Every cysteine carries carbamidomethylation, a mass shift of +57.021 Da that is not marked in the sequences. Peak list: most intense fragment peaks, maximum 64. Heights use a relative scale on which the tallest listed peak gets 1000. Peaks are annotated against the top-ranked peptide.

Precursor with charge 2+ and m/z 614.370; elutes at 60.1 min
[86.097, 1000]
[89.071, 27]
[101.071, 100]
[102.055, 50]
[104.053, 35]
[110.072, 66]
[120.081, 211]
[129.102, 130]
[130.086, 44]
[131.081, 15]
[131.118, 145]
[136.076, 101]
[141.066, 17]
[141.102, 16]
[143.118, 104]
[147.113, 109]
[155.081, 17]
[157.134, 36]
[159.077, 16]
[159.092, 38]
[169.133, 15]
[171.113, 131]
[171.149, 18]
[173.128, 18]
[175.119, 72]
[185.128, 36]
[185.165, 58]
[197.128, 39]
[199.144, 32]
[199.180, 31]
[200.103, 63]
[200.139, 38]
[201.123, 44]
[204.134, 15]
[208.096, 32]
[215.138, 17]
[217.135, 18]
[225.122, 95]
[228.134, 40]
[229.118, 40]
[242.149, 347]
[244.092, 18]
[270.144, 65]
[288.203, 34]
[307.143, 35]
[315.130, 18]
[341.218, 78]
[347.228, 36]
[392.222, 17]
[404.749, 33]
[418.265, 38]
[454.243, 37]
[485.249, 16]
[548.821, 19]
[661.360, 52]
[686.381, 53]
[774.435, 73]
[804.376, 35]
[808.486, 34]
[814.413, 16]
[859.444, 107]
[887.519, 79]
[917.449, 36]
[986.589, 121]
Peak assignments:
ion	m/z
y1 +K	147.113
y3 +SL	347.228
y4 +A	418.265
y7 +LNE	774.435
y8 +I	887.519
y9 +V	986.589
b2 +IQ	242.149
b3 +V	341.218
y1-H2O	129.102
y1-NH3	130.086
y10-H2O²⁺	548.821
b2-NH3	225.122
int AS-CO	131.081
int AS-H2O	141.066
int AS	159.077
int SL-CO	173.128
int QV-CO	200.139
int SL	201.123
int QV	228.134
int NE	244.092
int NEA	315.130
imm. L/I	86.097
imm. Q	101.071
imm. E	102.055
Call: IQVILNEASLK
Estimated probability: 99%
Molecular formula: C55H98N14O17
Share of listed intensity explained: 56%
Bonds covered: 6 of 10
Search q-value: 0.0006
Protein: C-CAP/cofactor C-like domain-containing protein (PANT1444_LOCUS18842, A0A7S0I044)
Termini: one end was not made by the enzyme

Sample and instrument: Organism of origin: Phaeocystis antarctica. The protein sample was treated with trypsin for digestion. Spectrometer: Q Exactive.